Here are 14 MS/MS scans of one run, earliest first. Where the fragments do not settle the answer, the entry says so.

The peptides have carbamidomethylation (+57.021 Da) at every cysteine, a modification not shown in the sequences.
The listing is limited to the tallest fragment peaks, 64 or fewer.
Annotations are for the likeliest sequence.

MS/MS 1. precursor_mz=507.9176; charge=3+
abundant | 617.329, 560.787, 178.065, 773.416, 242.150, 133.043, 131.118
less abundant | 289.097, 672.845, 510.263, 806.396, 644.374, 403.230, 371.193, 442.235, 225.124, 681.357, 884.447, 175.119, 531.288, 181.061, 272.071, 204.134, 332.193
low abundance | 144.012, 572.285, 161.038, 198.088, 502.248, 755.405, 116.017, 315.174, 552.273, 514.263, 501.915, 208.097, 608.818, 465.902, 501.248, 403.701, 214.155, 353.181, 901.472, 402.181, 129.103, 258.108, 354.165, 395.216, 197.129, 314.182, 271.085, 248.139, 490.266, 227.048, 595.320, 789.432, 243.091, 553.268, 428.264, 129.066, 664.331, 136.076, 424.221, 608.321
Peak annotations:
mz,ion
175.119,y1
501.248,y3
572.285,y4
806.396,y6
403.701,y6 2+
510.263,y8 2+
560.787,y9 2+
617.329,y10 2+
681.357,y11 2+
289.097,b2
402.181,b3
552.273,y9-NH3 2+
608.321,y10-H2O 2+
608.818,y10-NH3 2+
672.845,y11-NH3 2+
271.085,b2-H2O
272.071,b2-NH3
133.043,a1
501.915,precursor-H2O 3+
502.248,precursor-NH3 3+
428.264,internal LTGR
136.076,imm(Y)
Hits: {"CQLTGRPHAYYR": "very high"}
Calculated monoisotopic mass: 1520.7307 Da | Precursor error: +0.2 ppm | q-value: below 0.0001 | Measured neutral mass: 1520.731 Da
Probable second peptide in the scan: LQELQAQGK, charge 2, m/z 507.78; its peaks: y2 204.134, b2 242.150, y3 332.193, b3 371.193, y4 403.230, y5 531.288, y6 644.374, y7 773.416, y8 901.472

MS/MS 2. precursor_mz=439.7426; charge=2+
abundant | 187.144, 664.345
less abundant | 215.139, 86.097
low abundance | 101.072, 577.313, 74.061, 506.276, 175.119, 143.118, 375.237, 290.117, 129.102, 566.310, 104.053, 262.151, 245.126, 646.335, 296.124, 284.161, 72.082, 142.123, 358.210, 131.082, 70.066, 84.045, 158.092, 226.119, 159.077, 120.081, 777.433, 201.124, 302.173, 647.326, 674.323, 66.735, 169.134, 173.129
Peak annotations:
mz,ion
175.119,y1
262.151,y2
375.237,y3
506.276,y4
577.313,y5
664.345,y6
777.433,y7
215.139,b2
302.173,b3
158.092,y1-NH3
245.126,y2-NH3
358.210,y3-NH3
646.335,y6-H2O
284.161,b3-H2O
74.061,a1
187.144,a2
131.082,internal SA-CO
159.077,internal SA
173.129,internal LS-CO
201.124,internal LS
290.117,internal SAM
86.097,imm(L/I)
104.053,imm(M)
Hits: {"TLSAMLSR": "very high"}
Calculated monoisotopic mass: 877.4691 Da | Precursor error: +1.7 ppm | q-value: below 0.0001 | Measured neutral mass: 877.471 Da

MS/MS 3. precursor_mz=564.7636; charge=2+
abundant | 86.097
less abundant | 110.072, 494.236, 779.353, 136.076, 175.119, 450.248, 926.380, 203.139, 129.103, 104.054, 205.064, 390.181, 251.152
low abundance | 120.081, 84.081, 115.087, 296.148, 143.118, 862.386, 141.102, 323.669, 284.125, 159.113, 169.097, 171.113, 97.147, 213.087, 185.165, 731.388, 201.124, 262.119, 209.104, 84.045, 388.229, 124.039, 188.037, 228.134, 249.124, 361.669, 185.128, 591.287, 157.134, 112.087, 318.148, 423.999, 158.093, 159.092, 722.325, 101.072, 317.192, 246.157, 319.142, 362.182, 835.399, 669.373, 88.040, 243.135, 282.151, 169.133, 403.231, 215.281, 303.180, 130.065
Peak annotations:
mz,ion
203.139,y2
251.152,b2
494.236,b4
591.287,b5
296.148,b5 2+
722.325,b6
361.669,b6 2+
779.353,b7
390.181,b7 2+
926.380,b8
185.128,y2-H2O
362.182,b3-H2O
862.386,b8-CH4SO
205.064,internal GM[+15.9949]
243.135,internal LE
318.148,internal GM[+15.9949]L
84.045,imm(E-H2O)
86.097,imm(L/I)
104.054,imm(M)
110.072,imm(H)
Hits: {"HLENPMGM[+15.9949]LA": "very high"}
Calculated monoisotopic mass: 1127.5104 Da | Precursor error: +2.0 ppm | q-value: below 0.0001 | Measured neutral mass: 1127.513 Da

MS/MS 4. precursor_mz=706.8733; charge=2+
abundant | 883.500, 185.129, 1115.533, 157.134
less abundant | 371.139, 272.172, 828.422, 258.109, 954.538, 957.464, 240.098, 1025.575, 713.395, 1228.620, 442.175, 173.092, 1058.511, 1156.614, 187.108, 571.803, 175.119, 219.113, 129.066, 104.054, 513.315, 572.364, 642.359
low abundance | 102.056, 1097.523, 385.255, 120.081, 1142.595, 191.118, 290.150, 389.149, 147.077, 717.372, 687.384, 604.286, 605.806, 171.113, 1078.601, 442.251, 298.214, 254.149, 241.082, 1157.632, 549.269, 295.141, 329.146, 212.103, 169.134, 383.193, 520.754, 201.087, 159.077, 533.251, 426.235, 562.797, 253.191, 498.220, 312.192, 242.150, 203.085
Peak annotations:
mz,ion
175.119,y1
272.172,y2
385.255,y3
513.315,y4
642.359,y5
713.395,y6
828.422,y7
957.464,y8
1058.511,y9
1115.533,y10
1228.620,y11
185.129,b2
298.214,b3
520.754,y9-H2O 2+
1097.523,y10-H2O
549.269,y10-H2O 2+
605.806,y11-H2O 2+
157.134,a2
159.077,internal GT
171.113,internal LG
173.092,internal AE-CO
201.087,internal AE
242.150,internal QL
329.146,internal AEQ
102.056,imm(E)
Hits: {"ALLGTEDAEQLPR": "very high"}
Calculated monoisotopic mass: 1411.7307 Da | Precursor error: +0.9 ppm | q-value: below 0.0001 | Measured neutral mass: 1411.732 Da
Probable second peptide in the scan: EQMAAPVDAAALAR, charge 2, m/z 707.36; its peaks: b2 258.109, b3 389.149, y7 687.384, y9 883.500, y10 954.538, y11 1025.575, y12 1156.614

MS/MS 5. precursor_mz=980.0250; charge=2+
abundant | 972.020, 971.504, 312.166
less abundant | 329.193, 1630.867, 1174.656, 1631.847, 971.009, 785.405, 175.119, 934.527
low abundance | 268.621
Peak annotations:
mz,ion
175.119,y1
329.193,y3
1174.656,y11
785.405,b7
1630.867,b15
312.166,y3-NH3
971.009,precursor-H2O 2+
971.504,precursor-NH3 2+
Hits: {"RANSVQEYLISQGIAPGR": "low"}
Measured neutral mass: 1958.035 Da

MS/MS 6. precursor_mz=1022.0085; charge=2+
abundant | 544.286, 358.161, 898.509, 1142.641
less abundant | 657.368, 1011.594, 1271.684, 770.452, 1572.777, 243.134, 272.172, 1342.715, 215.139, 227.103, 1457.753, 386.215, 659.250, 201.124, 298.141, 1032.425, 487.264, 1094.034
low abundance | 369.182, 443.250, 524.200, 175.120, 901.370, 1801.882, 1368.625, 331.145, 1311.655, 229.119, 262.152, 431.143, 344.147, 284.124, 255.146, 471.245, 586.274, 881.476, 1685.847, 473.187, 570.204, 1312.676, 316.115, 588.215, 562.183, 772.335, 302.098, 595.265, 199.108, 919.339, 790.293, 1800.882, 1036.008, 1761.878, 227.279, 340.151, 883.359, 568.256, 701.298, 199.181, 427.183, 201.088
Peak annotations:
mz,ion
175.120,y1
272.172,y2
386.215,y3
487.264,y4
544.286,y5
657.368,y6
770.452,y7
898.509,y8
1011.594,y9
1142.641,y10
1271.684,y11
1342.715,y12
1457.753,y13
1572.777,y14
1685.847,y15
1800.882,y16
243.134,b2
358.161,b3
471.245,b4
586.274,b5
701.298,b6
772.335,b7
901.370,b8
1032.425,b9
255.146,y2-NH3
369.182,y3-NH3
881.476,y8-NH3
340.151,b3-H2O
568.256,b5-H2O
883.359,b8-H2O
1368.625,b12-H2O
215.139,a2
443.250,a4
201.088,internal AE
201.124,internal DI-CO
229.119,internal DI
302.098,internal DDA
316.115,internal DAE
344.147,internal DID
431.143,internal DDAE
473.187,internal EDID
Hits: {"IEDIDDAEMIQLIGTNPR": "very high"}
Calculated monoisotopic mass: 2041.9990 Da | Precursor error: +1.7 ppm | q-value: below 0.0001 | Measured neutral mass: 2042.002 Da

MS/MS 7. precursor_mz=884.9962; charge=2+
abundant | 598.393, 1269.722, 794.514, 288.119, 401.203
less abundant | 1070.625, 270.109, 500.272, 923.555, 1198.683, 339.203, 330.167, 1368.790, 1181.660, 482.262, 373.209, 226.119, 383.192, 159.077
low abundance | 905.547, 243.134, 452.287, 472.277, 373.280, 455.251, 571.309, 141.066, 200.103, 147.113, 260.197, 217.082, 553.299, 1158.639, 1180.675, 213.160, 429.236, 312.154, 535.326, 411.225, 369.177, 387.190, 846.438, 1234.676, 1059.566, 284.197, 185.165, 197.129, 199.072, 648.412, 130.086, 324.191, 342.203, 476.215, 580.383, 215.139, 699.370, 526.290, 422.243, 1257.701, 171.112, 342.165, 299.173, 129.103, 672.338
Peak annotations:
mz,ion
147.113,y1
260.197,y2
373.280,y3
598.393,y5
794.514,y7
923.555,y8
1070.625,y9
1198.683,y10
1269.722,y11
1368.790,y12
159.077,b2
288.119,b3
401.203,b4
500.272,b5
571.309,b6
699.370,b7
846.438,b8
129.103,y1-H2O
130.086,y1-NH3
905.547,y8-H2O
1180.675,y10-H2O
1181.660,y10-NH3
141.066,b2-H2O
270.109,b3-H2O
383.192,b4-H2O
482.262,b5-H2O
553.299,b6-H2O
373.209,a4
472.277,a5
171.112,internal VA
185.165,internal LV-CO
197.129,internal PV
199.072,internal SE-H2O
200.103,internal AQ
213.160,internal LV
215.139,internal EL-CO
217.082,internal SE
226.119,internal PQ
243.134,internal EL
284.197,internal LVA
299.173,internal VAQ
312.154,internal SEL-H2O
324.191,internal ELV-H2O
330.167,internal SEL
339.203,internal PQL
342.203,internal ELV
422.243,internal PVPQ
429.236,internal SELV
452.287,internal PQLL
476.215,internal AQFE
535.326,internal PVPQL
648.412,internal PVPQLL
Hits: {"ASELVAQFEPVPQLLK": "very high"}
Calculated monoisotopic mass: 1767.9771 Da | Precursor error: +0.4 ppm | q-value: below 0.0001 | Measured neutral mass: 1767.978 Da

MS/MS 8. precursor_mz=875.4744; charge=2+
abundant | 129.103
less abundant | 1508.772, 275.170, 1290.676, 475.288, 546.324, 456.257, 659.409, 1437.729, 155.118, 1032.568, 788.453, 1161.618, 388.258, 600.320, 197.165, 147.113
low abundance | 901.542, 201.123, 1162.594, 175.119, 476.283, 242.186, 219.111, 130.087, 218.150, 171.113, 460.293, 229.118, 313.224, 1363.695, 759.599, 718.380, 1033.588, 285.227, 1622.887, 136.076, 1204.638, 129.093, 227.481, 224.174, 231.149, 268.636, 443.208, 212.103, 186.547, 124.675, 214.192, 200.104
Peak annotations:
mz,ion
147.113,y1
218.150,y2
275.170,y3
388.258,y4
475.288,y5
546.324,y6
659.409,y7
788.453,y8
901.542,y9
1032.568,y10
1161.618,y11
1437.729,y13
1508.772,y14
242.186,b2
313.224,b3
460.293,b4
718.380,b6
1204.638,b10
129.103,y1-H2O
130.087,y1-NH3
201.123,y2-NH3
224.174,b2-H2O
214.192,a2
285.227,a3
171.113,internal LG
219.111,internal AF
Hits: {"KIAFEEMLELASLGAK": "very high"}
Calculated monoisotopic mass: 1748.9383 Da | Precursor error: -2.3 ppm | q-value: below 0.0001 | Measured neutral mass: 1748.934 Da

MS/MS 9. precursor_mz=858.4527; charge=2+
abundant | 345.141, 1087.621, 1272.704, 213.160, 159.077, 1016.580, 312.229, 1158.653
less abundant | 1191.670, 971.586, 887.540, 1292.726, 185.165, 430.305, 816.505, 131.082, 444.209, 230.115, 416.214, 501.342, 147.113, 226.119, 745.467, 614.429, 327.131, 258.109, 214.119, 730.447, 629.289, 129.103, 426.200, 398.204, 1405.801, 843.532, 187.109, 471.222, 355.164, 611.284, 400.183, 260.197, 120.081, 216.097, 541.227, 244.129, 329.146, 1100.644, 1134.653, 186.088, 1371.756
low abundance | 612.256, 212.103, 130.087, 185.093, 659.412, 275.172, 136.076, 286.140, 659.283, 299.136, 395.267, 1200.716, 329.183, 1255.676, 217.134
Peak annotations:
mz,ion
147.113,y1
260.197,y2
430.305,y4
501.342,y5
614.429,y6
745.467,y7
816.505,y8
887.540,y9
1016.580,y10
1087.621,y11
1158.653,y12
1272.704,y13
1371.756,y14
159.077,b2
230.115,b3
345.141,b4
444.209,b5
629.289,b7
129.103,y1-H2O
130.087,y1-NH3
1255.676,y13-NH3
212.103,b3-H2O
327.131,b4-H2O
426.200,b5-H2O
541.227,b6-NH3
611.284,b7-H2O
612.256,b7-NH3
131.082,a2
416.214,a5
186.088,internal NA
214.119,internal VN
258.109,internal AAD
286.140,internal ADV
329.146,internal DVN
400.183,internal ADVN
Hits: {"SAADVNAAEAAMLAGLLK": "very high"}
Calculated monoisotopic mass: 1714.8924 Da | Precursor error: -0.9 ppm | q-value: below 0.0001 | Measured neutral mass: 1714.891 Da
Probable second peptide in the scan: IVVLTGYGAIATAVAAVK, charge 2, m/z 859.02; its peaks: b2 213.160, b3 312.229, y7 659.412, y8 730.447, y9 843.532, y11 971.586, y12 1134.653, y13 1191.670, y14 1292.726, y15 1405.801

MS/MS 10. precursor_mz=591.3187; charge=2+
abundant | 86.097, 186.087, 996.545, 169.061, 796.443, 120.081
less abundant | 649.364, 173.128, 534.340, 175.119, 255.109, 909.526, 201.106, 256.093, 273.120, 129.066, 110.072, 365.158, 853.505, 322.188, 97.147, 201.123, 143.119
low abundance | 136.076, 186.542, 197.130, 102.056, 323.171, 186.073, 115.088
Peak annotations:
mz,ion
175.119,y1
322.188,y2
534.340,y4
649.364,y5
796.443,y6
909.526,y7
996.545,y8
186.087,b2
273.120,b3
169.061,b2-NH3
255.109,b3-H2O
256.093,b3-NH3
173.128,internal SL-CO
201.123,internal SL
86.097,imm(L/I)
120.081,imm(F)
Hits: {"GQSLFDVLFR": "very high"}
Calculated monoisotopic mass: 1180.6241 Da | Precursor error: -1.0 ppm | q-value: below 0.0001 | Measured neutral mass: 1180.623 Da

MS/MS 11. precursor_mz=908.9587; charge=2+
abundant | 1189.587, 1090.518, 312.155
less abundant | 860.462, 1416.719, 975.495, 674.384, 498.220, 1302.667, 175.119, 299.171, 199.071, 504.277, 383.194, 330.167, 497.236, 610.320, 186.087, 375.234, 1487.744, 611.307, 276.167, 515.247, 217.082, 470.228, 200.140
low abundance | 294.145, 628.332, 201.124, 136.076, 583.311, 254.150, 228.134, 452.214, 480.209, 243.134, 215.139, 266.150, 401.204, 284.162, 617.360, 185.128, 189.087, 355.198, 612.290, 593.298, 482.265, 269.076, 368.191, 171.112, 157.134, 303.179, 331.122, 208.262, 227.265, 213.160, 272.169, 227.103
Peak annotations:
mz,ion
175.119,y1
276.167,y2
375.234,y3
504.277,y4
617.360,y5
674.384,y6
860.462,y7
975.495,y8
1090.518,y9
1189.587,y10
1302.667,y11
1416.719,y12
1487.744,y13
217.082,b2
330.167,b3
401.204,b4
515.247,b5
628.332,b6
199.071,b2-H2O
312.155,b3-H2O
383.194,b4-H2O
497.236,b5-H2O
498.220,b5-NH3
610.320,b6-H2O
611.307,b6-NH3
189.087,a2
157.134,internal LA-CO
171.112,internal GI
185.128,internal LA
186.087,internal AN
200.140,internal NI-CO
201.124,internal SL
213.160,internal IV
215.139,internal IE-CO
228.134,internal NI
243.134,internal IE
299.171,internal LAN
Hits: {"ESLANIVDDWGIEVTR": "very high"}
Calculated monoisotopic mass: 1815.9003 Da | Precursor error: +1.4 ppm | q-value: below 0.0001 | Measured neutral mass: 1815.903 Da

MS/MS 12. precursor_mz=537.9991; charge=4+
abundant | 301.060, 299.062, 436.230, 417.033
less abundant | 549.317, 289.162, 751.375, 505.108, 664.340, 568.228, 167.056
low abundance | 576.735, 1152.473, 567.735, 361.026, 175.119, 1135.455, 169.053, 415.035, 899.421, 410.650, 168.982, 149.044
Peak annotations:
mz,ion
175.119,y1
289.162,y3
436.230,y4
549.317,y5
664.340,y6
751.375,y7
1152.473,b10
576.735,b10 2+
410.650,b7-NH3 2+
1135.455,b10-NH3
567.735,b10-H2O 2+
568.228,b10-NH3 2+
Hits: {"QHHGFDDLSDVFSDLFGGR": "high"}
Calculated monoisotopic mass: 2147.9661 Da | Precursor error: +0.6 ppm | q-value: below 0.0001 | Measured neutral mass: 2147.967 Da

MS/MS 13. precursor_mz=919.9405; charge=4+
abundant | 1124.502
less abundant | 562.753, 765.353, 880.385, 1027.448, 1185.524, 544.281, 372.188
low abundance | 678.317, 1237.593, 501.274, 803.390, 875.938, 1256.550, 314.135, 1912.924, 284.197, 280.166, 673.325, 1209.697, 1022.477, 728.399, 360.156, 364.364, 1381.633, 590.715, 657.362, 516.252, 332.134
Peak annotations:
mz,ion
678.317,y5
765.353,y6
880.385,y7
1027.448,y8
1124.502,y9
562.753,y9 2+
1237.593,y10
284.197,b3
544.281,b5
657.362,b6
728.399,b7
1912.924,b17
314.135,internal SPE
360.156,internal PFD
Hits: {"IVAEMLAPDVIEHAMEYPVTTEIPFDSPEYNR": "high"}
Calculated monoisotopic mass: 3675.7477 Da | Precursor error: -4.0 ppm | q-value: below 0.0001 | Measured neutral mass: 3675.733 Da

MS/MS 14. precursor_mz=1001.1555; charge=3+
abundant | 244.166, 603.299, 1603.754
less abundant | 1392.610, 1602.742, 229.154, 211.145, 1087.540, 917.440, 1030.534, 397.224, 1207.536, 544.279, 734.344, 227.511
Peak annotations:
mz,ion
244.166,y2
603.299,y5
734.344,y6
1392.610,y11
1602.742,y13
917.440,b10
1030.534,b11
1087.540,b12
211.145,internal PI
397.224,internal PIW
Hits: {"AVADDLGAGFIGLGAAPIWTQDQMPMMPK": "high"}
Calculated monoisotopic mass: 3000.4548 Da | Precursor error: -3.4 ppm | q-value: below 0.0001 | Measured neutral mass: 3000.445 Da

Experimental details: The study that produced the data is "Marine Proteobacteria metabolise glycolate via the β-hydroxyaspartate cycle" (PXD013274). organism=Paracoccus denitrificans PD1222. The study asks how marine Proteobacteria assimilate glyoxylate derived from glycolate, and proposes the β-hydroxyaspartate cycle. The proteome of Paracoccus denitrificans grown on glycolate was compared with growth on succinate, with four replicate cultures per carbon source. Conditions of this sample: strain: PD1222; material: cells; time: mid-exponential phase; extract: SDS lysate, tryptic peptides (SP3). Protease for the digest: trypsin. Run on Q Exactive.